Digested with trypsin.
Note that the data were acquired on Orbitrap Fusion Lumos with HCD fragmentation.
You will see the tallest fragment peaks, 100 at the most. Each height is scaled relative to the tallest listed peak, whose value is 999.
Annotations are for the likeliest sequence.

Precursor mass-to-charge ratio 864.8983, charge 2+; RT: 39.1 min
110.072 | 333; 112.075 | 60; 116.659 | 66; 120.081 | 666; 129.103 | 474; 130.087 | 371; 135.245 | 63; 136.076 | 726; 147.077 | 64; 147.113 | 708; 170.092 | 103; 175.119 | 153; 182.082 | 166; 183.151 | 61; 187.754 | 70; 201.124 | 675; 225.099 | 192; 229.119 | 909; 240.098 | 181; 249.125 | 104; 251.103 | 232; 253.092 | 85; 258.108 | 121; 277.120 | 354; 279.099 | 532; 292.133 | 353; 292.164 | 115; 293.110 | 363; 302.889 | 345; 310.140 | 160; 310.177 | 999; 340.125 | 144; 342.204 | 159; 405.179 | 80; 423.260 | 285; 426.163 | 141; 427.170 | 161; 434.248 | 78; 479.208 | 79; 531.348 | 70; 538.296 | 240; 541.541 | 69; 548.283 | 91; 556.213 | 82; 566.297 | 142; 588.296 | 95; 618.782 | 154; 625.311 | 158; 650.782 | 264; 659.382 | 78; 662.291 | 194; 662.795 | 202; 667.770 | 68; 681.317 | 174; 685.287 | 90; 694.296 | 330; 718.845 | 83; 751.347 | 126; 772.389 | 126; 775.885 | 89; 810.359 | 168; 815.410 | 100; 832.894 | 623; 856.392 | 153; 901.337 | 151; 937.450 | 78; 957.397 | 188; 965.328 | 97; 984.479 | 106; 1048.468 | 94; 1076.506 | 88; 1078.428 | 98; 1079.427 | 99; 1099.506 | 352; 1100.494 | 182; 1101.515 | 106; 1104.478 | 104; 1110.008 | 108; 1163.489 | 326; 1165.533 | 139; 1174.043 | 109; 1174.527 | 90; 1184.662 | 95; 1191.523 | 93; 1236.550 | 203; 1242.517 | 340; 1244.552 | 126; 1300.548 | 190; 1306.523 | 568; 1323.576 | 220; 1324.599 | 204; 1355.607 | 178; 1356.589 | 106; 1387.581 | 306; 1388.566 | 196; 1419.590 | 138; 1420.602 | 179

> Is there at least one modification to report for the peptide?
The answer is yes: oxidation on M8.

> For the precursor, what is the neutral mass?
Take the m/z, subtract 1.00728, multiply what remains by 2, and you get 1727.782 Da.

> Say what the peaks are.
y1 = 147.113 | y2 = 310.177 | y3 = 423.260 | y4 = 538.296 | y5 = 625.311 | y6 = 772.389 | y8 = 1048.468 | y9 = 1163.489 | y10 = 1300.548 | y10(2+) = 650.782 | y11 = 1387.581 | y11(2+) = 694.296 | b2 = 229.119 | b3 = 342.204 | b5 = 566.297 | b6 = 681.317 | b7 = 810.359 | b8 = 957.397 | b8(2+) = 479.208 | b9 = 1104.478 | b11 = 1306.523 | b12 = 1419.590 | y1-H2O = 129.103 | y1-NH3 = 130.087 | y2-H2O = 292.164 | y10-CH4SO = 1236.550 | y10-CH4SO(2+) = 618.782 | y11-H2O(2+) = 685.287 | b5-H2O = 548.283 | b12-CH4SO = 1355.607 | a2 = 201.124 | prec-CH4SO(2+) = 832.894 | prec-NH3(2+) = 856.392 | internal SH = 225.099 | internal HD = 253.092 | internal SHD = 340.125 | H immonium = 110.072 | F immonium = 120.081 | Y immonium = 136.076 | b12+i = 1420.602

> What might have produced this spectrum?
#1 DLISHDEM[Oxidation]FSDIYK, near certain

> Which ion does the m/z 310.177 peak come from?
That peak, m/z 310.177, is y2: the last 2 residues (YK), charge 1+.

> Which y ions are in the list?
y1, y2, y3, y4, y5, y6, y8, y9, y10 and y11.

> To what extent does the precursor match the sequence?
The theoretical value, m/z 864.8929, yields a relative error of +6.2 ppm.